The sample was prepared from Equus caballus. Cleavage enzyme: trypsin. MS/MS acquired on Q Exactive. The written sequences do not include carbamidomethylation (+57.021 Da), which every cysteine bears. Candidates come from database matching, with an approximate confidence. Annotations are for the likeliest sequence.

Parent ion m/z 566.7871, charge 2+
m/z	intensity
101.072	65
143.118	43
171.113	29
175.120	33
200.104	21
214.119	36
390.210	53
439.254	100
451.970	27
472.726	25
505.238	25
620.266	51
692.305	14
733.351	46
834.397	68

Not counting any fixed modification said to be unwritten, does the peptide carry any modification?
No, none.

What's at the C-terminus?
R, arginine.

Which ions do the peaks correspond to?
175.120 is y1; 390.210 is y4; 505.238 is y5; 620.266 is y6; 733.351 is y7; 834.397 is y8; 171.113 is b2; 472.726 is y9-H2O^2; 143.118 is a2; 200.104 is internal-AQ; 101.072 is imm. Q

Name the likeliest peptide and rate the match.
VAQTLDDGSAR
Est. probability: 0.99

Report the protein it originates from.
Thymidine phosphorylase (TYMP, A0A9L0T2D6), residues 333 to 343.

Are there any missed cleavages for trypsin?
No missed cleavages.